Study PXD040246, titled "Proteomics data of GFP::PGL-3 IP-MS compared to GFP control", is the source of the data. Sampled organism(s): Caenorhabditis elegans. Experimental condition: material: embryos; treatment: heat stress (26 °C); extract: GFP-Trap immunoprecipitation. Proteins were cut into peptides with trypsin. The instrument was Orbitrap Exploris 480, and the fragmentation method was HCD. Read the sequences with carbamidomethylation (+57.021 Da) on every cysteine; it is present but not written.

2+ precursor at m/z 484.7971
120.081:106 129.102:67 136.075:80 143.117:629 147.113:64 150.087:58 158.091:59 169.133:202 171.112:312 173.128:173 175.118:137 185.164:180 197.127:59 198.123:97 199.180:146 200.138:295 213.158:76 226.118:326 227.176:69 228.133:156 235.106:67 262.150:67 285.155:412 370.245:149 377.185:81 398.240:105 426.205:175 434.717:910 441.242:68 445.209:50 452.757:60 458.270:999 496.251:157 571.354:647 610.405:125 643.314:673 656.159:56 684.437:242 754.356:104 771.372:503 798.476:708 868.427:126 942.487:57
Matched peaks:
175.118 → y1 +R
262.150 → y2 +S
458.270 → y4 +PV
571.354 → y5 +L
684.437 → y6 +I
798.476 → y7 +N
171.112 → b2 +AV
285.155 → b3 +N
398.240 → b4 +I
158.091 → y1-NH3
441.242 → y4-NH3
143.117 → a2
370.245 → a4
169.133 → PV-CO internal
197.127 → PV internal
199.180 → IL-CO internal
200.138 → NI-CO internal
227.176 → IL internal
228.133 → NI internal
Proposed peptide: AVNILPVSR
Match probability: 0.99
Close rivals: n/a
Modifications: none
Calculated monoisotopic mass: 967.5815 Da
Precursor error: -1.9 ppm
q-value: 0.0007
Taxon: Caenorhabditis elegans
Neutral mass: 967.580 Da
Residues the ladder does not order: A1-V2, P6-V7